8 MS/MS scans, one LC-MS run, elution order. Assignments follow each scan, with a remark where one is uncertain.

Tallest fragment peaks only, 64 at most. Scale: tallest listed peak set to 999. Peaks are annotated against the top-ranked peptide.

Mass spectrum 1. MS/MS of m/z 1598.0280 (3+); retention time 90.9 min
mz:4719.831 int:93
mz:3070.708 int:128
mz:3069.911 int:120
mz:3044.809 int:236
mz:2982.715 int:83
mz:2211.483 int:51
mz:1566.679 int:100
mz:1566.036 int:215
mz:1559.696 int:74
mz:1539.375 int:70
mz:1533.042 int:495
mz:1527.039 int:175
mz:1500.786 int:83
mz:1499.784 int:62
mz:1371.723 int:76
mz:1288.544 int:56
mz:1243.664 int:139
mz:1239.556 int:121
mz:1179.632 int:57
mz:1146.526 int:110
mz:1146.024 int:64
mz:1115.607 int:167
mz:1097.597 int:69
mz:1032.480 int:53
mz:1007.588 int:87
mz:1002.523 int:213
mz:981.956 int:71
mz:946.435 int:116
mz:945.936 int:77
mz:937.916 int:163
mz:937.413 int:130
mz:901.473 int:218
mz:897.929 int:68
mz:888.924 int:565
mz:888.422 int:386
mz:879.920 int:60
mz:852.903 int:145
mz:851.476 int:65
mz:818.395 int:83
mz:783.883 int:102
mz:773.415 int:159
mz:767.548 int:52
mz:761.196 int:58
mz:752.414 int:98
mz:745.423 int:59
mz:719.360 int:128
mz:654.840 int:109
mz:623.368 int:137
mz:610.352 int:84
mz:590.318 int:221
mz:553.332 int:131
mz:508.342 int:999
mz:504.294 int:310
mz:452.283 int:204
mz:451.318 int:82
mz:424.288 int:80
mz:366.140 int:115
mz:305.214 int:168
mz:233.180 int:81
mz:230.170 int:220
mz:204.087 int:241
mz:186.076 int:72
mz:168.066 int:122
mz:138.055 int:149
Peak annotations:
y1 +K(tmtpro) 451.318
y2 +G 508.342
y3 +D 623.368
y4 +E 752.414
y5 +V 851.476
y6 +R 1007.588
y6²⁺ 504.294
y8 +GD 1179.632
y8²⁺ 590.318
y9²⁺ +E 654.840
y10²⁺ +E 719.360
y11²⁺ +E 783.883
b1 +(tmtpro)-F 452.283
b2 +T 553.332
b3 +G 610.352
b4 +Y 773.415
b5 +Q 901.473
b6 +T 1002.523
b7 +I 1115.607
b8 +Q 1243.664
b9 +Q 1371.723
b10 +Q 1499.784
y12-H3PO4²⁺ 818.395
y14-H3PO4²⁺ 937.413
b7-H2O 1097.597
a1 424.288
a4 745.423
whole tag 305.214
y14-H3PO4²⁺ M+1 937.916
b10 M+1 1500.786
Best match: (tmtpro)-FTGYQTIQQQSSSETEGEGGNTADAS(ph)S(ph)EEEGDRVEDGK(tmtpro)
P(correct): 0.80

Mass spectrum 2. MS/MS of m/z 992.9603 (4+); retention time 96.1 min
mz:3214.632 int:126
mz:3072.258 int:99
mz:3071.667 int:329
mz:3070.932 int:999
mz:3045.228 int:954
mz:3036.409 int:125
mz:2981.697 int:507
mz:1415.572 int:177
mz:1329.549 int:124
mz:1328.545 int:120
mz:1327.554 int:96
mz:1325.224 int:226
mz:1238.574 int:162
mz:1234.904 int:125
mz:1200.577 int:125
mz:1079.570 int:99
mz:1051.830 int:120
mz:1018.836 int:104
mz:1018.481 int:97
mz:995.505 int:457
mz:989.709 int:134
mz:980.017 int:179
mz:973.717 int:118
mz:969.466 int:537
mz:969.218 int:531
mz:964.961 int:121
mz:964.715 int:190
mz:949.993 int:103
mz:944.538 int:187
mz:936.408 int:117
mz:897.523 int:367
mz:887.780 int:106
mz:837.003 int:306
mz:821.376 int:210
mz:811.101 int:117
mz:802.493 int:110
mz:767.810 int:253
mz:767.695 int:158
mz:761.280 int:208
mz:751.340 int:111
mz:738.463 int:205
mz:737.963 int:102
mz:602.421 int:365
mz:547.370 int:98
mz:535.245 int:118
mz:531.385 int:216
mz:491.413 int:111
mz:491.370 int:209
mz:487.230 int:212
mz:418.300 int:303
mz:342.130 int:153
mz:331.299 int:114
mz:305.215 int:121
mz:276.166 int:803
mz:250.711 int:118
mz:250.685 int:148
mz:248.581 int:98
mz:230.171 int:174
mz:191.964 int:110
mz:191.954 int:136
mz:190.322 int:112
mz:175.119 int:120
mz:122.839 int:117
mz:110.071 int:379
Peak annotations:
y1 +R 175.119
y2 +T 276.166
y5 +GSD 535.245
y8 +ASQ 821.376
y9 +D 936.408
y12 +DFE 1327.554
b1 +(tmtpro)-L 418.300
b2 +L 531.385
b3 +A 602.421
b8²⁺ 737.963
y14-NH3²⁺ 767.810
PED internal 342.130
immonium H 110.071
whole tag 305.215
Best match: (tmtpro)-LLAPEDVK(tmtpro)QS(ph)PDEFC(cam)HSDFEDASQGSDTR
P(correct): 0.60
Also possible: (tmtpro)-LLAPEDVK(tmtpro)QSPDEFC(cam)HS(ph)DFEDASQGSDTR [0.25]
Positional isomers that this scan does not fully resolve.

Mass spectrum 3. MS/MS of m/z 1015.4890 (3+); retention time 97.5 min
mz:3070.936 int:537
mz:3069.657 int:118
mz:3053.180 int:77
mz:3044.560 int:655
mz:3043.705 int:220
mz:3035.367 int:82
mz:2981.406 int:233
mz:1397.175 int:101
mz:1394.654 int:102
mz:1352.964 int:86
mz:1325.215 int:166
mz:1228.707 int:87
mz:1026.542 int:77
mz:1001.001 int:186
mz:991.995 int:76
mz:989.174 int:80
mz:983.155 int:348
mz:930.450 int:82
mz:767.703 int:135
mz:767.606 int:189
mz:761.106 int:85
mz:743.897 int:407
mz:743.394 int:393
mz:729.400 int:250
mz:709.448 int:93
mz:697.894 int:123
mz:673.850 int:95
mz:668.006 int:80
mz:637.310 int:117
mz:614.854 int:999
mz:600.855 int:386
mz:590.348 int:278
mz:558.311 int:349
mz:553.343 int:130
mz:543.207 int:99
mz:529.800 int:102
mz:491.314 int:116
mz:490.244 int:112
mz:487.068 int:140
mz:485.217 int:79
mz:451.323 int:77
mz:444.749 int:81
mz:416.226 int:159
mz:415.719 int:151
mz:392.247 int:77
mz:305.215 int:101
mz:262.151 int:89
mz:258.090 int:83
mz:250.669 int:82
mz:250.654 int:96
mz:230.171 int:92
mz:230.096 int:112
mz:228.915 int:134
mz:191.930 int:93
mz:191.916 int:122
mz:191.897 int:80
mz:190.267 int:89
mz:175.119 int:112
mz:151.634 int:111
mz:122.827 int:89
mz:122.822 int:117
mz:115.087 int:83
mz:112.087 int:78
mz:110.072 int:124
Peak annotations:
y1 +R 175.119
y2 +S 262.151
y4 +PM 490.244
y7²⁺ +PSR 415.719
b1 +(tmtpro)-S 392.247
immonium R-NH3 112.087
whole tag 305.215
Best match: (tmtpro)-SSSC(cam)GDAELLGQATLPVGS(ph)PSRPMSR
P(correct): 0.35
Also possible: (tmtpro)-SS(ph)SC(cam)GDAELLGQATLPVGSPSRPMSR [0.10]; (tmtpro)-SSS(ph)C(cam)GDAELLGQATLPVGSPSRPMSR [0.05]
Positional isomers that this scan does not fully resolve.

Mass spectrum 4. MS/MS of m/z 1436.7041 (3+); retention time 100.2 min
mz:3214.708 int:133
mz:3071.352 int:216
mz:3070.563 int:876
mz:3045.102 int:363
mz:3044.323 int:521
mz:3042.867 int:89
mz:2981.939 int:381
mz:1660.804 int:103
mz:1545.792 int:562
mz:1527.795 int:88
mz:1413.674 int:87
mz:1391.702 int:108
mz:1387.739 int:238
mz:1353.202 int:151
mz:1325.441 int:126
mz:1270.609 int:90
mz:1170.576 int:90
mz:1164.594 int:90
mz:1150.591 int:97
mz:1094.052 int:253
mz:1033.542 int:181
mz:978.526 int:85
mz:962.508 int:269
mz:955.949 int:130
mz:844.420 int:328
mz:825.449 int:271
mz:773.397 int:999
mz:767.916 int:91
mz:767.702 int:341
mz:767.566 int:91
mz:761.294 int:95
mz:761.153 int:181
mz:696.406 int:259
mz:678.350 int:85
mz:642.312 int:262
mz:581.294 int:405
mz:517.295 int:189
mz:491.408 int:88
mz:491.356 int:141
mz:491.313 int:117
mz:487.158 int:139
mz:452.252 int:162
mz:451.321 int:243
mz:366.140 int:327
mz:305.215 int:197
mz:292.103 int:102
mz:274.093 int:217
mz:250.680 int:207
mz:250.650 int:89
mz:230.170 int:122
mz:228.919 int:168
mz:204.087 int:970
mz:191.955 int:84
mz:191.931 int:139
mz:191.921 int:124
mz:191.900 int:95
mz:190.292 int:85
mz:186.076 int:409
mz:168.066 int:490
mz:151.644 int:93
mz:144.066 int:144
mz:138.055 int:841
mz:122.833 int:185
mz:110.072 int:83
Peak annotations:
y1 +K(tmtpro) 451.321
y4 +GGM 696.406
y5 +E 825.449
y6 +H 962.508
y7 +A 1033.542
y8 +M 1164.594
y11 +GGL 1391.702
y13 +PG 1545.792
y13²⁺ 773.397
y14 +D 1660.804
y19²⁺ 1094.052
y20²⁺ +L 1150.591
b1 +(tmtpro)-M(ox) 452.252
b2 +E 581.294
b3 +P 678.350
b2-CH4SO 517.295
b5-H3PO4 844.420
b8-H3PO4 1170.576
b11-H3PO4 1413.674
PSTQLD internal 642.312
immonium H 110.072
whole tag 305.215
Best match: (tmtpro)-M(ox)EPPS(ph)PTQEGGPSQNALPSTQLDPGGGLMAHEGGMK(tmtpro)
P(correct): 0.85
Mods: a TMTpro tag on the N-terminus, oxidation on M1, phosphorylation on S5 and a TMTpro tag on K36

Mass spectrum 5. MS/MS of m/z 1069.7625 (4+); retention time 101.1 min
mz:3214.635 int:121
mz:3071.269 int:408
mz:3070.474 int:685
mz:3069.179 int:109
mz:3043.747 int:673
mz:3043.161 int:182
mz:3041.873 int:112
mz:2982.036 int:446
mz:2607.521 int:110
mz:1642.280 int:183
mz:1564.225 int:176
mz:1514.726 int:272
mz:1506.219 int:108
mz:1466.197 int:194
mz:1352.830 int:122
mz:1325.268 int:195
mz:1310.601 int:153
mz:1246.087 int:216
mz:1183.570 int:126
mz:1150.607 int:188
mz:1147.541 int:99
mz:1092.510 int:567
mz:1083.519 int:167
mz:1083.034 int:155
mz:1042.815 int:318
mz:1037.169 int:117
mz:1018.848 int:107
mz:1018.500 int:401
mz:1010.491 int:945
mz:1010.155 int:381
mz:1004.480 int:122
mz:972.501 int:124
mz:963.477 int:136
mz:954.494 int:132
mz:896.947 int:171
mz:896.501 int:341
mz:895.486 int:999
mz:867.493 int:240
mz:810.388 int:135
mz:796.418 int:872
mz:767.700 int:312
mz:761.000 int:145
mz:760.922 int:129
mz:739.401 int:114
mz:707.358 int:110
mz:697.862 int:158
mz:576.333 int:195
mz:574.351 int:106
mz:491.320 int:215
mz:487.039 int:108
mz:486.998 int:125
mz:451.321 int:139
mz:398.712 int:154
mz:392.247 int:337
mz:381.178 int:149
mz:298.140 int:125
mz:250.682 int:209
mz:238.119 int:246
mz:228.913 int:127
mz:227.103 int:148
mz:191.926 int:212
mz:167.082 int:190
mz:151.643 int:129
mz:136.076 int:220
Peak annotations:
y13²⁺ 697.862
y20²⁺ 1018.500
y21²⁺ +E 1083.034
y22²⁺ +E 1147.541
y30³⁺ 1042.815
b1 +(tmtpro)-S 392.247
b3 +PS 576.333
b4 +Y 739.401
b5 +G 796.418
b6 +V 895.486
b9 +PSA 1150.607
y25-H3PO4²⁺ 1246.087
y26-H3PO4²⁺ 1310.601
y29-H3PO4²⁺ 1466.197
y30-H3PO4²⁺ 1514.726
y33-H3PO4²⁺ 1642.280
a6 867.493
immonium Y 136.076
Best match: (tmtpro)-SPSYGVPSAPPTLEGS(ph)AEEPFPGGGEGPRPGPSSEQLNR
P(correct): 0.85
Mods: a TMTpro tag on the N-terminus and phosphorylation on S16

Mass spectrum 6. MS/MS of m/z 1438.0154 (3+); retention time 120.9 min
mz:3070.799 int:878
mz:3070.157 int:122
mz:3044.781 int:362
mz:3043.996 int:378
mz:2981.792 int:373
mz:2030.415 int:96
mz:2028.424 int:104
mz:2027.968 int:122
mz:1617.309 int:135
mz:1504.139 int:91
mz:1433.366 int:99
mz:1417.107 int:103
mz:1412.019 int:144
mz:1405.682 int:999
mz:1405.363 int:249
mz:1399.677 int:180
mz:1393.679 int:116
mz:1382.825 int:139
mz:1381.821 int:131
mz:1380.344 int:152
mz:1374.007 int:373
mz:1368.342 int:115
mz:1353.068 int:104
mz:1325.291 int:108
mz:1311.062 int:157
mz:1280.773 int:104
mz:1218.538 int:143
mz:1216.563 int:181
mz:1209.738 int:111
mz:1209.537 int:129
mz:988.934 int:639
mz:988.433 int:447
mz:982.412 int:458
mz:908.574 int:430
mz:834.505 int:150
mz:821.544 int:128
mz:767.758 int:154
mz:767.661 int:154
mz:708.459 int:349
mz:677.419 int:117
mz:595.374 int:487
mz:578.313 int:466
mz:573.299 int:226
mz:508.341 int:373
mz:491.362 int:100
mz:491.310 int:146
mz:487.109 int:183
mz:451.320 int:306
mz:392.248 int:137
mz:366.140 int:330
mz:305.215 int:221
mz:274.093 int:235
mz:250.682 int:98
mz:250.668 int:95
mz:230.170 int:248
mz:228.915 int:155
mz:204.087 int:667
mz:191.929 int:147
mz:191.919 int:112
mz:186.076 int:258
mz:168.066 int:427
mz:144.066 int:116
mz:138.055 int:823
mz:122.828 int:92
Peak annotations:
y1 +K(tmtpro) 451.320
y2 +G 508.341
y3 +S 595.374
y4 +L 708.459
y5 +L 821.544
y6 +S 908.574
y9 +STI 1209.738
y10 +A 1280.773
y11 +T 1381.821
b1 +(tmtpro)-S 392.248
b3 +AD 578.313
b6 +EC(cam)D 982.412
b16²⁺ 988.433
y2-NH3 491.310
b25-H3PO4²⁺ 1417.107
whole tag 305.215
b16²⁺ M+1 988.934
y11 M+1 1382.825
Best match: (tmtpro)-SADEC(cam)DGGSTPRPPEDSLSGDS(ph)DVDTASTISLLSGK(tmtpro)
P(correct): 0.45
Also possible: (tmtpro)-SADEC(cam)DGGSTPRPPEDSLS(ph)GDSDVDTASTISLLSGK(tmtpro) [0.30]; (tmtpro)-SADEC(cam)DGGSTPRPPEDS(ph)LSGDSDVDTASTISLLSGK(tmtpro) [0.15]
Positional isomers that this scan does not fully resolve.

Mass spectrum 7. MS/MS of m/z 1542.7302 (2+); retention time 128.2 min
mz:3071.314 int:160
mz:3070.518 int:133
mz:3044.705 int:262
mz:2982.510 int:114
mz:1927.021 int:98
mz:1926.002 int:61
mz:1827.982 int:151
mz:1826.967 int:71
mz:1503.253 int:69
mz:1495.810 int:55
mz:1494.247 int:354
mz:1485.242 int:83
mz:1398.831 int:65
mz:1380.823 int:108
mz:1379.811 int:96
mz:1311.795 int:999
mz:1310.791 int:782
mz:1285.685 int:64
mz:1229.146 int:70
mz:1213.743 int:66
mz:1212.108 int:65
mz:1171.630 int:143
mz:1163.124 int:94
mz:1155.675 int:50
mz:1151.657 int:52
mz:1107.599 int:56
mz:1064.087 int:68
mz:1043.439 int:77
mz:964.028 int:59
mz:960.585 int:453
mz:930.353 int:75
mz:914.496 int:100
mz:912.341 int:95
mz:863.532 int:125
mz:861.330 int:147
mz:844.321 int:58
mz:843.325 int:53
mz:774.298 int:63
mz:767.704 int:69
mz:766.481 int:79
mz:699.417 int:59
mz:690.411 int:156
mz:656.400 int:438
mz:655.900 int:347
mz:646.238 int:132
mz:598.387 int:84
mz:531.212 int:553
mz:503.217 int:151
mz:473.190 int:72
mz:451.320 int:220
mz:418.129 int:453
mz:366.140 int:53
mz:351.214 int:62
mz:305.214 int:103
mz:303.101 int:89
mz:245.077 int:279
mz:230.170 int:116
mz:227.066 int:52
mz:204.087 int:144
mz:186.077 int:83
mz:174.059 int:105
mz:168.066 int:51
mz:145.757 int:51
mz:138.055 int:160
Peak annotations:
y1 +K(tmtpro) 451.320
y2 +F 598.387
y4 +PA 766.481
y5 +P 863.532
y6 +P 960.585
y8 +PR 1213.743
y9 +P 1310.791
b1 +(ac)-M 174.059
b2 +E 303.101
b3 +D 418.129
b4 +I 531.212
b5 +D 646.238
b6 +Q 774.298
b7 +S 861.330
y10-H3PO4 1379.811
y15-H3PO4 1826.967
b7-H2O 843.325
b8-H2O 930.353
b9-H2O 1043.439
a4 503.217
PPR internal 351.214
EDID internal 473.190
whole tag 305.214
b7-H2O M+1 844.321
y9 M+1 1311.795
y10-H3PO4 M+1 1380.823
y15-H3PO4 M+1 1827.982
Best match: (ac)-MEDIDQSSLVSSSADS(ph)PPRPPPAFK(tmtpro)
P(correct): 0.95
Mods: acetylation on the N-terminus, phosphorylation on S16 and a TMTpro tag on K25

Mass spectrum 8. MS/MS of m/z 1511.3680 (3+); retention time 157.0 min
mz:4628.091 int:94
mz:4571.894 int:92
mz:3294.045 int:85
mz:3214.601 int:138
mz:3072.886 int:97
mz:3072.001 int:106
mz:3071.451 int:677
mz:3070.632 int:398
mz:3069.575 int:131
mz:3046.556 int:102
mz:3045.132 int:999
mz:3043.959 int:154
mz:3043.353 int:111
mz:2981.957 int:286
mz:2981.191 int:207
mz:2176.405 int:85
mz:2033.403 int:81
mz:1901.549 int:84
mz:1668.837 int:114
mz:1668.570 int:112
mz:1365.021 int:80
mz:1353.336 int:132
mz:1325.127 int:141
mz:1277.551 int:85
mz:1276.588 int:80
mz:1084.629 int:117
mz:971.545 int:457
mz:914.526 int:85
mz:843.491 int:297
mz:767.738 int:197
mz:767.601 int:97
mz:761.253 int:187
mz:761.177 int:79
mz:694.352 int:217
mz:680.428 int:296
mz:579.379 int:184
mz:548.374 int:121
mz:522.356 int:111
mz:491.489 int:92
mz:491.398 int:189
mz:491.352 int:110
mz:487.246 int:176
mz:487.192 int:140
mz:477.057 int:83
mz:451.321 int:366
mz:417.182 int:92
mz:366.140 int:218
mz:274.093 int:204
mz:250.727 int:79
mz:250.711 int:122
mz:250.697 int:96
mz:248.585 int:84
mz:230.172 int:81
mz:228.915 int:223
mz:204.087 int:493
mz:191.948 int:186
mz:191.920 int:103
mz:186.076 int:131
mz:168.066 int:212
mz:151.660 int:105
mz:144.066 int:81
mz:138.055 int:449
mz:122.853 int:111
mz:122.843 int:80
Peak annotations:
y1 +K(tmtpro) 451.321
y2 +A 522.356
y3 +G 579.379
y4 +T 680.428
y5 +Y 843.491
y6 +A 914.526
y7 +G 971.545
y8 +I 1084.629
y26 3071.451
b3 +(tmtpro)-NM(ox)Q 694.352
b9-H3PO4 1276.588
Best match: (tmtpro)-NM(ox)QPTES(ph)ADSLVEYGEGDQSIFNEDGSFIGAYTGAK(tmtpro)
P(correct): 0.45
Also possible: (tmtpro)-NM(ox)QPT(ph)ESADSLVEYGEGDQSIFNEDGSFIGAYTGAK(tmtpro) [0.30]; (tmtpro)-NM(ox)QPTESADS(ph)LVEYGEGDQSIFNEDGSFIGAYTGAK(tmtpro) [0.10]
Positional isomers that this scan does not fully resolve.

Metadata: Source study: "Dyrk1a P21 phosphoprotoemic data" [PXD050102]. The biological material was derived from Mus musculus. Proteolysis was carried out with trypsin. Recorded with HCD fragmentation (instrument: Orbitrap Fusion).